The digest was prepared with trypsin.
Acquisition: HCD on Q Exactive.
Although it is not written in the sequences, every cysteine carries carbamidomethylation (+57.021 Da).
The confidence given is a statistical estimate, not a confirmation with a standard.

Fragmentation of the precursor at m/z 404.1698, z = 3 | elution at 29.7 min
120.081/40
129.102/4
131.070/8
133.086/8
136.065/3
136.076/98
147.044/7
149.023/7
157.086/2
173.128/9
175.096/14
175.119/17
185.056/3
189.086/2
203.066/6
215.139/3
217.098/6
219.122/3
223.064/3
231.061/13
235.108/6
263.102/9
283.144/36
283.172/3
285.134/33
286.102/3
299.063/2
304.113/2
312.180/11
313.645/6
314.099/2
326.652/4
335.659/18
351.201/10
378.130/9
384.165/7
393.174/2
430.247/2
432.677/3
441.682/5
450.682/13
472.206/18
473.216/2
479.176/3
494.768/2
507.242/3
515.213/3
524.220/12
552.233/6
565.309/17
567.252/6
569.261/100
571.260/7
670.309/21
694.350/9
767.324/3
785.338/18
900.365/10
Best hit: YFDDTPCHR [99%]
Modified residues: only the fixed ones | Elemental formula: C52H71N15O17S | Bond coverage: 8 of 8 | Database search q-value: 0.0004 | Order taken from the database: none
Marked peaks: 569.261 [y(4)+], 136.076 [imm Y], 120.081 [imm F], 283.144 [a(2)+], 285.134 [y(4)++], 670.309 [y(5)+], 472.206 [y(3)+], 335.659 [y(5)++], 785.338 [y(6)+], 175.119 [y(1)+], 450.682 [y(7)++], 231.061 [DD internal], 524.220 [y(8)++], 312.180 [y(2)+], 900.365 [y(7)+], 263.102 [FD internal], 378.130 [FDD internal], 384.165 [y(6)-H2O++], 552.233 [y(4)-NH3+], 235.108 [FD-CO internal], 203.066 [DD-CO internal], 441.682 [y(7)-H2O++], 326.652 [y(5)-H2O++], 479.176 [FDDT internal], 515.213 [y(8)-H2O++], 767.324 [y(6)-H2O+], 393.174 [y(6)++]